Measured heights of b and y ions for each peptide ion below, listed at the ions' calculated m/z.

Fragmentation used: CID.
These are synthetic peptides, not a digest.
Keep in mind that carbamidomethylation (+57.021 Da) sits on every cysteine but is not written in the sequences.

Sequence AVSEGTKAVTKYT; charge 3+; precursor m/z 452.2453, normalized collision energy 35
{592.812, 100}(y11 2+) {171.113, 8}(b2) {484.774, 5}(y9 2+) {422.232, 4}(b9 2+)
{512.271, 4}(y4) {549.295, 3}(y10 2+) {642.346, 3}(y12 2+) {372.698, 2}(b8 2+)
{611.340, 1}(y5) {744.389, 1}(b8)

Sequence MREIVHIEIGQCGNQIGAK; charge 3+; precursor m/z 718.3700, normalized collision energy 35
{504.768, 100}(b8 2+) {561.310, 78}(b9 2+) {1032.489, 67}(y10) {383.705, 61}(b6 2+)
{589.821, 48}(b10 2+) {766.403, 43}(b6) {440.247, 41}(b7 2+) {687.378, 41}(y7)
{847.409, 41}(y8) {939.969, 40}(b16 2+) {629.344, 38}(b5) {883.427, 33}(b15 2+)
{1145.573, 30}(y11) {1003.999, 29}(b18 2+) {630.357, 24}(y6) {762.883, 24}(y14 2+)
{653.850, 21}(b11 2+) {275.171, 17}(y3) {573.290, 17}(y11 2+) {694.354, 17}(y13 2+)
{733.866, 17}(b12 2+) {975.468, 16}(y9) {1274.616, 16}(y12) {879.487, 14}(b7)
{1008.530, 14}(b8) {968.480, 13}(b17 2+) {388.255, 9}(y4) {530.276, 8}(b4)
{819.398, 8}(b14 2+) {1121.614, 8}(b9) {516.314, 6}(y5) {812.417, 5}(y15 2+)
{488.237, 4}(y9 2+) {1178.635, 4}(b10) {417.191, 3}(b3) {637.812, 3}(y12 2+)
{933.481, 3}(y17 2+) {1011.531, 3}(y18 2+) {218.150, 2}(y2) {424.208, 2}(y8 2+)
{1306.694, 2}(b11) {1387.700, 2}(y13) {288.149, 1}(b2) {868.959, 1}(y16 2+)

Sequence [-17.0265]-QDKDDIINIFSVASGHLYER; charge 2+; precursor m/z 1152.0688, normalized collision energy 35
{1265.627, 100}(y11) {932.458, 72}(y8) {1492.754, 57}(y13) {1118.559, 54}(y10)
{861.421, 37}(y7) {1031.527, 26}(y9) {1378.711, 24}(y12) {1038.510, 23}(b9)
{1605.838, 23}(y14) {585.215, 20}(b5) {862.418, 19}(b16 2+) {774.389, 18}(y6)
{698.299, 14}(b6) {470.188, 12}(b4) {811.383, 12}(b7) {1718.922, 10}(y15)
{717.368, 9}(y5) {925.426, 9}(b8) {580.309, 8}(y4) {467.225, 7}(y3)
{793.888, 6}(b15 2+) {1185.579, 6}(b10) {917.478, 5}(y16 2+) {1371.679, 5}(b12)
{1836.913, 5}(b17) {1723.829, 4}(b16) {1833.949, 4}(y16) {765.378, 3}(b14 2+)
{859.965, 3}(y15 2+) {1442.716, 3}(b13) {803.423, 2}(y14 2+) {974.992, 2}(y17 2+)
{1272.611, 2}(b11) {1999.976, 2}(b18) {1529.748, 1}(b14)

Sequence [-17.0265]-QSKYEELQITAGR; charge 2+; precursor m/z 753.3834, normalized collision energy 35
{1016.537, 100}(y9) {645.368, 99}(y6) {887.495, 99}(y8) {517.309, 82}(y5)
{404.225, 79}(y4) {1179.600, 53}(y10) {490.230, 43}(b4) {654.351, 31}(y11 2+)
{1102.542, 30}(b9) {758.452, 27}(y7) {619.272, 25}(b5) {861.399, 24}(b7)
{989.457, 20}(b8) {303.178, 18}(y3) {1203.589, 10}(b10) {232.140, 5}(y2)
{327.166, 5}(b3) {1274.626, 5}(b11) {602.298, 4}(b10 2+) {444.251, 2}(y8 2+)
{551.774, 2}(b9 2+) {590.304, 2}(y10 2+) {697.867, 2}(y12 2+) {495.232, 1}(b8 2+)
{1331.648, 1}(b12)